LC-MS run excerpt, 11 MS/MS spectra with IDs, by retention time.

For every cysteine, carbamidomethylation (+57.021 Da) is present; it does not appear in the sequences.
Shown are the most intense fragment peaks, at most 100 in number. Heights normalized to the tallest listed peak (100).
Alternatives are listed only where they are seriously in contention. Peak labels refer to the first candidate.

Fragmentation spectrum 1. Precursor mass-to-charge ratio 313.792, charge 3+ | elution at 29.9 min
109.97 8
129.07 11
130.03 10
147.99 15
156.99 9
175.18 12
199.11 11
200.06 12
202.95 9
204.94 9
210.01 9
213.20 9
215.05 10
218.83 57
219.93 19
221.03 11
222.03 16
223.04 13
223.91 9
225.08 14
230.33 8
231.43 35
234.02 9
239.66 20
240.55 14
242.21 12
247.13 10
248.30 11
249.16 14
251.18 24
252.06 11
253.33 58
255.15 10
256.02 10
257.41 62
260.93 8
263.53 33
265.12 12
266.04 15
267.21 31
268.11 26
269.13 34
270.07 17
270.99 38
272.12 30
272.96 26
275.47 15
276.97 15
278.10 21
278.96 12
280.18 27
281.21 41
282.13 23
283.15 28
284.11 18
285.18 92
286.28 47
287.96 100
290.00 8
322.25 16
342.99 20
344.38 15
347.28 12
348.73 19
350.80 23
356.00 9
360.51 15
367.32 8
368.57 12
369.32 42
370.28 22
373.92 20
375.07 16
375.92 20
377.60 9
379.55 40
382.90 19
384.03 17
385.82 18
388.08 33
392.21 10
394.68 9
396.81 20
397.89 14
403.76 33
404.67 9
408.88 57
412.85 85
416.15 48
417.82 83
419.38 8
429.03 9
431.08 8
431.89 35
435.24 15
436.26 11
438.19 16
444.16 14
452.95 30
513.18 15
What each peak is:
  285.18 y2
  412.85 y7++
  257.41 y4++
  416.15 y3
  369.32 y6++
  396.81 b7++
  147.99 y1
  513.18 y4
  109.97 H immonium
Peptide call: DSHSPMHE (0.99)
Molecular formula: C37H54N12O15S | Backbone bonds with an ion: 6 of 7 | From protein: 3-hydroxy-3-methylglutaryl-coenzyme A reductase (hmg1, Q10283)

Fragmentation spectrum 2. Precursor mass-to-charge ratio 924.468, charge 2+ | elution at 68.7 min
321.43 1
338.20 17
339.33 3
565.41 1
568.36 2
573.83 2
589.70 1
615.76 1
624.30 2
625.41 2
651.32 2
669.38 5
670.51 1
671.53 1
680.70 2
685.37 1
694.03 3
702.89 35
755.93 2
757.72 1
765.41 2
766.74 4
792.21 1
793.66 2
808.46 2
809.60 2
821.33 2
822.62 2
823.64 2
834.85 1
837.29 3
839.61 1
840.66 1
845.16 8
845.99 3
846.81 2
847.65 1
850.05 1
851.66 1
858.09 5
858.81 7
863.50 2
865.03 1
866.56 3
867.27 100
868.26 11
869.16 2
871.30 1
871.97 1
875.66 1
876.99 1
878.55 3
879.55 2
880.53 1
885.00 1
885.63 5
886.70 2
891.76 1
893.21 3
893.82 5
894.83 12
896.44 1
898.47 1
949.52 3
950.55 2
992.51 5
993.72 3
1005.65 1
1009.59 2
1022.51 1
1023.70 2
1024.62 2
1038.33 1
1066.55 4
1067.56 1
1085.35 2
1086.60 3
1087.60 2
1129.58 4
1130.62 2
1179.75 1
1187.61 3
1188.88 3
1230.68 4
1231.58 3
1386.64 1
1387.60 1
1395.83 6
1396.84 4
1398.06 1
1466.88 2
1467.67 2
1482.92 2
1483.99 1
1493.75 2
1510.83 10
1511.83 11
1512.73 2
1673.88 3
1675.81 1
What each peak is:
  867.27 y15++
  338.20 y2
  1511.83 b14 13C
  1510.83 b14
  992.51 y8-NH3
  669.38 y5
  1129.58 y9-NH3
  1230.68 y10-NH3
  1673.88 b15
  1231.58 y10-NH3 13C
  573.83 y9++
  823.64 y14++
  1493.75 b14-NH3
  1130.62 y9-NH3 13C
  670.51 y5 13C
Peptide call: DSLEGVTHALRTTEYR (0.99)
Molecular formula: C78H126N24O28 | Backbone bonds with an ion: 6 of 15 | From protein: Probable glutamate--tRNA ligase, cytoplasmic (gus1, O13775)

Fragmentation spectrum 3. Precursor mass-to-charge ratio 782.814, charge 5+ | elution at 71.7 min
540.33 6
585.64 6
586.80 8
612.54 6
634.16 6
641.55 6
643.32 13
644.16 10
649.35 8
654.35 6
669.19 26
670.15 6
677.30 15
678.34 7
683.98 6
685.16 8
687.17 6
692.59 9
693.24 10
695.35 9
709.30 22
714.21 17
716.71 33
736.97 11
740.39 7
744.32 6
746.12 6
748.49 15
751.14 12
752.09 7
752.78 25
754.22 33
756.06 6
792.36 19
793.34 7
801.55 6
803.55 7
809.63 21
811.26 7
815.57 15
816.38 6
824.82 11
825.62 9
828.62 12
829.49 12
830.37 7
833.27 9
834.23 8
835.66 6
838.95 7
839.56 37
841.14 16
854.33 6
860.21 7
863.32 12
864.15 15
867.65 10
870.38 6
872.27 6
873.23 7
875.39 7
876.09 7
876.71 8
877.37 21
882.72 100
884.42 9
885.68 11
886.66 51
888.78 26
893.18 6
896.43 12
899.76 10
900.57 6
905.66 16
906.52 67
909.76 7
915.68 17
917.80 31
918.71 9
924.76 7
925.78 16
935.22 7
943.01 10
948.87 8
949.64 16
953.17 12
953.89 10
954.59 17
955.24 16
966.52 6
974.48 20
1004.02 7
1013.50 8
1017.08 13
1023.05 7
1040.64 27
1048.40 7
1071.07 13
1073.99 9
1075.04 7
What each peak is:
  839.56 b25+++
  716.71 b21+++
  792.36 y7
  915.68 b8
  863.32 y8
  1073.99 b21++
  695.35 y6
  793.34 y7 13C
Peptide call: DKSKATRKVSALMSPGLPHAAPSLAEAFGQAPENKAHP (0.99)
Molecular formula: C171H277N51O52S | Backbone bonds with an ion: 6 of 37 | From protein: Multifunctional protein ura1 (ura1, Q09794)

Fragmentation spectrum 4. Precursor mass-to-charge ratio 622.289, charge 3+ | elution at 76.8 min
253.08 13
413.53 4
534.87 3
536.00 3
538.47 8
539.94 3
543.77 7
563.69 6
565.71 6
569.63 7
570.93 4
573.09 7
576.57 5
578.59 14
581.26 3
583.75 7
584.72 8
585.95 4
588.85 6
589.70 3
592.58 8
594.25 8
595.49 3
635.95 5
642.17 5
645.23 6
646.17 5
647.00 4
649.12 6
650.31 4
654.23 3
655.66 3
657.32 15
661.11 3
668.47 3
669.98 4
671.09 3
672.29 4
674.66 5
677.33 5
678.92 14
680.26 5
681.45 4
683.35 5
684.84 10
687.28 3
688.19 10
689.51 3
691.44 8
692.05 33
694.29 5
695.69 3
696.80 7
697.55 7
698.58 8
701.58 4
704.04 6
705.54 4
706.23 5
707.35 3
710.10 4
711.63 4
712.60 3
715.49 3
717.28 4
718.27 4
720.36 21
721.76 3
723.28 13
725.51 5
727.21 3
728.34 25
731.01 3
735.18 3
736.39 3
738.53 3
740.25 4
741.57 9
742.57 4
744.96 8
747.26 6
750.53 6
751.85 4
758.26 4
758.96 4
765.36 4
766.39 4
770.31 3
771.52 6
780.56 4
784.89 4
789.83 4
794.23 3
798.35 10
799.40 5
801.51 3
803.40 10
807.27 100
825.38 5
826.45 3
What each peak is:
  807.27 y14++ or y7-H2O
  253.08 b2
  723.28 y12++
  688.19 y6
  825.38 y7
Peptide call: DHPAFTNWAHAYQGHL (0.99)
Molecular formula: C86H113N25O23 | Backbone bonds with an ion: 4 of 15 | From protein: Probable RNA exonuclease C9B6.11c (SPBC9B6.11c, Q9Y7M8)

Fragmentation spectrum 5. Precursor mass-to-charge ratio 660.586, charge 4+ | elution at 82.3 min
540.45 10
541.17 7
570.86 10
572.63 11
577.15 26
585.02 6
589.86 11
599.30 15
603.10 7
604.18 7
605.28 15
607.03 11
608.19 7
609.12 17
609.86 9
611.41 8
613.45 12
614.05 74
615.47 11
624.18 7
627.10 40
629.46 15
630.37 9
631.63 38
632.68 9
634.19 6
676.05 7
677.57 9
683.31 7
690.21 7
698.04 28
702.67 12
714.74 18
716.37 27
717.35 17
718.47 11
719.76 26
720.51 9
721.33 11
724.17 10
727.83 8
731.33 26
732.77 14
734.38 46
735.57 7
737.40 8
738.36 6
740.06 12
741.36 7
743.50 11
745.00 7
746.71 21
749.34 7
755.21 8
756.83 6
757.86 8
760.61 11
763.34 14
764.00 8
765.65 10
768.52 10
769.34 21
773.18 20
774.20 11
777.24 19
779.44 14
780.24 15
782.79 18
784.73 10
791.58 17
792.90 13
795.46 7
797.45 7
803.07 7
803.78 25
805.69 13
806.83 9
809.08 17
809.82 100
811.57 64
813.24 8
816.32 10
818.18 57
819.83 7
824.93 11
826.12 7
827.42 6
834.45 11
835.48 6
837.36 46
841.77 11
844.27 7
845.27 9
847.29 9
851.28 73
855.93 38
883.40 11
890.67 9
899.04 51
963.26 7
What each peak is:
  627.10 y17+++
  716.37 y7
  717.35 y7 13C
  629.46 y6
  805.69 b14++
Peptide call: DVFVTKAWKKSFDGGEQSGVHFVA (0.99)
Molecular formula: C122H179N31O35 | Backbone bonds with an ion: 4 of 23 | From protein: Peroxisomal membrane associated protein 20 (pmp20, O14313)

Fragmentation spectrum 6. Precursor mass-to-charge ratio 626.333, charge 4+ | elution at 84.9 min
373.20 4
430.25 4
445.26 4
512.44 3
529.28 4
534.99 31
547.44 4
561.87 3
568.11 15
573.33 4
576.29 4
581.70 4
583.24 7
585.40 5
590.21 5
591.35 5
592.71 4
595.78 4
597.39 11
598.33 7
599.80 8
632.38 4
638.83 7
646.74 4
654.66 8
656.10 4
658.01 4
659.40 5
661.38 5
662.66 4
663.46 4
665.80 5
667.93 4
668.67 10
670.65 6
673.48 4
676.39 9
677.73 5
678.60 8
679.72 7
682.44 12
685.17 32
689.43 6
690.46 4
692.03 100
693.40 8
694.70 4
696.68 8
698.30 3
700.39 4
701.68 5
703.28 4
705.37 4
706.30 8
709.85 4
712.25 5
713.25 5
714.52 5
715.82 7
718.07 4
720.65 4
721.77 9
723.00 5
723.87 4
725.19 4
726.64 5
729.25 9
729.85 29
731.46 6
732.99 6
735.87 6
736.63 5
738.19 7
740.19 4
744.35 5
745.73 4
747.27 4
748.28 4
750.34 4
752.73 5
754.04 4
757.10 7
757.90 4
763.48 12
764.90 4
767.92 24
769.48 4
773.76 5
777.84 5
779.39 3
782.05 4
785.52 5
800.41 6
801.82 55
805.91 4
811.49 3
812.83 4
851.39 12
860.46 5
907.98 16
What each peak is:
  692.03 y18+++
  801.82 y14++
  534.99 y14+++
  907.98 y16++
  851.39 y15++
  590.21 b5
  430.25 b4
Peptide call: DSNICVLVPTAEKNKLEMRTLA (0.99)
Molecular formula: C106H184N30O35S2 | Backbone bonds with an ion: 5 of 21 | From protein: SNF1-like protein kinase ssp2 (ssp2, O74536)

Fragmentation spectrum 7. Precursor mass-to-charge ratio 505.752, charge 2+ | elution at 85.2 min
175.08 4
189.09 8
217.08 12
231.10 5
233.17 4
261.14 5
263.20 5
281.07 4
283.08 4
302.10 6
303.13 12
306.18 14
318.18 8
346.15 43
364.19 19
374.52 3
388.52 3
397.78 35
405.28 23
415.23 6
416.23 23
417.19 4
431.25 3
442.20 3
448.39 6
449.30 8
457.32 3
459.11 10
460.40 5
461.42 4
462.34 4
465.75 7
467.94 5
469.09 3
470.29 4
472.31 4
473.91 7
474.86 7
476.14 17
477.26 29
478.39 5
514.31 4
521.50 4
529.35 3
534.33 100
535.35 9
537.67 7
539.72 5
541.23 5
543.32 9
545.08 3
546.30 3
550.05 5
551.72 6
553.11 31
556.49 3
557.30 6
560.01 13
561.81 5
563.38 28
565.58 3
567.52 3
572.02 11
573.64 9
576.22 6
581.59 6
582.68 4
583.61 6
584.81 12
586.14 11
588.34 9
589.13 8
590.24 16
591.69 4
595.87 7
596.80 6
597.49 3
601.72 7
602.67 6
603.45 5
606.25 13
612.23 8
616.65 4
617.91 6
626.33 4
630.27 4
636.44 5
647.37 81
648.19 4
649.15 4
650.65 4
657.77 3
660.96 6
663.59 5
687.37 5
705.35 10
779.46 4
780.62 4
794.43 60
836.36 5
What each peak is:
  534.33 y4
  647.37 y5
  794.43 y6
  346.15 b3-H2O
  397.78 y6++
  477.26 b4
  405.28 y3
  364.19 b3
  306.18 y2
  606.25 b5
  217.08 b2
  705.35 b6
  588.34 b5-H2O
  535.35 y4 13C
  189.09 a2
  449.30 a4
  836.36 b7
  478.39 b4 13C
  687.37 b6-H2O
  175.08 y1
  648.19 y5 13C
Peptide call: DTFIEVMR (0.99)
Molecular formula: C44H71N11O14S | Backbone bonds with an ion: 6 of 7 | From protein: PDZ domain-containing protein C23G3.12c (SPAC23G3.12c, Q9P7S1)

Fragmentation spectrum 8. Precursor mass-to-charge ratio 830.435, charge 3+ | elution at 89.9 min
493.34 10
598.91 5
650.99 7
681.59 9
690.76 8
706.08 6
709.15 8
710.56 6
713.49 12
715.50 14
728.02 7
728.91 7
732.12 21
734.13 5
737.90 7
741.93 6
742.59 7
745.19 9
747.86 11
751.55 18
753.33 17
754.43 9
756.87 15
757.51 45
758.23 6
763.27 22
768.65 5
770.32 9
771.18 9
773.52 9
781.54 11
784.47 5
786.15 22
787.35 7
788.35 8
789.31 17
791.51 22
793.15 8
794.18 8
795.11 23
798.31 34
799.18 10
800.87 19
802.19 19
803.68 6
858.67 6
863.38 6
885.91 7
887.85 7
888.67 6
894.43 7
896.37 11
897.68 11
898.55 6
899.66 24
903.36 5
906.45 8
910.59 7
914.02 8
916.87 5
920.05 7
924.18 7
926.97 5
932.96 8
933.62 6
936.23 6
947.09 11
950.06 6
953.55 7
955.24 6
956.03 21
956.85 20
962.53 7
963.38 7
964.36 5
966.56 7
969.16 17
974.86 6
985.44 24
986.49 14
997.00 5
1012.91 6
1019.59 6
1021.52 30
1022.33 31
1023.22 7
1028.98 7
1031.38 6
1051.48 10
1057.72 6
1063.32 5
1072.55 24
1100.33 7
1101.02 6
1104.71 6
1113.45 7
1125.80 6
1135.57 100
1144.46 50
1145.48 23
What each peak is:
  1135.57 b22-H2O++ or b22-NH3++
  1144.46 b22++
  798.31 b15++
  1021.52 b19++
  1072.55 b20++
  985.44 b9
  956.03 b18++
  753.33 y15++
  986.49 b9 13C
  897.68 b17-H2O++
  493.34 b9++
  681.59 b19+++
Peptide call: DASTVKHVFPITKGIGCVMTGSIA (0.90)
Molecular formula: C109H181N29O33S2 | Backbone bonds with an ion: 6 of 23 | From protein: Probable proteasome subunit alpha type-1 (SPBC646.16, O94517)

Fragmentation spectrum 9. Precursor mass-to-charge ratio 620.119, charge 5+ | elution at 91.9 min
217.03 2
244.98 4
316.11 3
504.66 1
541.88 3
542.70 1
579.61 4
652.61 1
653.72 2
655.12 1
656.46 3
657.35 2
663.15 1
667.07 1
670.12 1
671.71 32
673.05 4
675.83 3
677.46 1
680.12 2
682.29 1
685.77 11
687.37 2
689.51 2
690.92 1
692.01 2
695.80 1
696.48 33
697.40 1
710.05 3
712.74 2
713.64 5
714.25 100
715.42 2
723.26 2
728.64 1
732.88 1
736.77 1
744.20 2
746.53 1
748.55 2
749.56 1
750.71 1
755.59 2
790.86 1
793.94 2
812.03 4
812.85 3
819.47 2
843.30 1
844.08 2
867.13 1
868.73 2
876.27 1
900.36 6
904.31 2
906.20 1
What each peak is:
  685.77 y17+++
  579.61 y14+++
  244.98 b2
  812.03 y13++
  541.88 y13+++
  656.46 y16+++
  316.11 b3
  868.73 y14++
  217.03 a2
Peptide call: DEAVARGCALSCAILSPVFRVREFHVH (0.90)
Molecular formula: C135H214N42O38S2 | Backbone bonds with an ion: 6 of 26 | From protein: Heat shock protein homolog pss1 (pss1, O59838)

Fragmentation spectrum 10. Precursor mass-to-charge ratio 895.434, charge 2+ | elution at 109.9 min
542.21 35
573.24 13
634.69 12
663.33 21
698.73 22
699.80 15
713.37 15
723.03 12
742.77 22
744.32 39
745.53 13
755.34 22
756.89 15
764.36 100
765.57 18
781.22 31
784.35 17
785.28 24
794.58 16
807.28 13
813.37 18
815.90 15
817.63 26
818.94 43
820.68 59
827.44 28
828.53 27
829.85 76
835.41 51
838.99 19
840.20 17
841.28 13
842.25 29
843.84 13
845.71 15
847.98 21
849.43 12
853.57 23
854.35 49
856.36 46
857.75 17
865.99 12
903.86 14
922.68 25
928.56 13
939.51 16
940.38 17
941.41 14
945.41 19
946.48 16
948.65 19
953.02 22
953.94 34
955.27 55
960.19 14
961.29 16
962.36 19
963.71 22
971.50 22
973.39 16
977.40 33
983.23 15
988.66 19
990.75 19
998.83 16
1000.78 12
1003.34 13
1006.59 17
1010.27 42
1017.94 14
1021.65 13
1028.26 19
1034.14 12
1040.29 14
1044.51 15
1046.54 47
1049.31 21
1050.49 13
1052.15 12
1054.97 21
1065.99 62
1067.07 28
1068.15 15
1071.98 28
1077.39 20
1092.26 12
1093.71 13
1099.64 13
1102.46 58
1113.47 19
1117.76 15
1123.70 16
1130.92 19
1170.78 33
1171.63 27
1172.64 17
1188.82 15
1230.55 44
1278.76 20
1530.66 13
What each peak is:
  764.36 y14++
  829.85 b15++
  1102.46 y10
  955.27 y9
  835.41 b7
  1046.54 b9
  1230.55 y11
  744.32 y7
  542.21 b5-H2O
  1530.66 b13
Peptide call: DFPTVKFPNPEEEGAL (0.99)
Molecular formula: C82H120N18O27 | Backbone bonds with an ion: 7 of 15 | From protein: Probable phosphoribomutase (SPCC1840.05c, O74478)

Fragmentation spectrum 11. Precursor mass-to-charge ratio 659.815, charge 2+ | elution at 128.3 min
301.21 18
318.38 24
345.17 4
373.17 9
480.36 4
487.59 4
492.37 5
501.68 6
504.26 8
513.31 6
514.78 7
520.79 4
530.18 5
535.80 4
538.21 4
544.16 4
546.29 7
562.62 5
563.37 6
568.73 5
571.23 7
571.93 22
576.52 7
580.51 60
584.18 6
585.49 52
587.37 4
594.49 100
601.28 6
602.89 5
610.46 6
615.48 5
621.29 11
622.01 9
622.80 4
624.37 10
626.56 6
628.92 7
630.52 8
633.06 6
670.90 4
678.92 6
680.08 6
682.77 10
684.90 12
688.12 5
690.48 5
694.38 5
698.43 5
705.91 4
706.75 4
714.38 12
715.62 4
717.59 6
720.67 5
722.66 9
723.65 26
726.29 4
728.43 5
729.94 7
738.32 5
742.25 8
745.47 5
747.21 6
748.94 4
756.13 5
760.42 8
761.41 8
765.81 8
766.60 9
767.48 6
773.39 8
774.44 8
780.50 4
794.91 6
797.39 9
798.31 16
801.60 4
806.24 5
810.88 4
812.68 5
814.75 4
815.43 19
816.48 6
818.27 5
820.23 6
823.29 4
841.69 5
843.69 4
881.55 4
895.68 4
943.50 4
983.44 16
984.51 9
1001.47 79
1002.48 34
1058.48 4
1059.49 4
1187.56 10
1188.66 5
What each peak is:
  594.49 b10++
  1001.47 b9
  585.49 b10-H2O++
  1002.48 b9 13C
  318.38 y2
  815.43 b8
  983.44 b9-H2O
  714.38 b7
  1187.56 b10
  797.39 b8-H2O
  984.51 b9-H2O 13C
  504.26 y3
  816.48 b8 13C
  513.31 b4
  1188.66 b10 13C
  943.50 y8
  587.37 y4-H2O
Peptide call: DLFHSGGTWWL (0.99)
Molecular formula: C64H83N15O16 | Backbone bonds with an ion: 6 of 10 | From protein: Putative metal ion transporter C17A12.14 (SPAC17A2.14, O13779)

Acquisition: Sample from Schizosaccharomyces pombe OY26. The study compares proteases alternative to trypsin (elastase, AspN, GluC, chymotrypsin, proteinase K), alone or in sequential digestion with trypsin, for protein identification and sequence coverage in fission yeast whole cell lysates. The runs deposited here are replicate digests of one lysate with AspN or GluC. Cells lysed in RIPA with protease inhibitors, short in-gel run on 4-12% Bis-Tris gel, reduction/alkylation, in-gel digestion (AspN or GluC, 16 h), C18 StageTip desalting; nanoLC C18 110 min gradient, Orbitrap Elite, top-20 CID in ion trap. Sample details: strain: oy26; material: whole cell lysate; extract: in-gel digest with AspN. For digestion, Asp-N was used. The mass spectrometer used was LTQ Orbitrap Elite, with CID as the fragmentation method. Expect fragment mass errors of up to 0.5 m/z.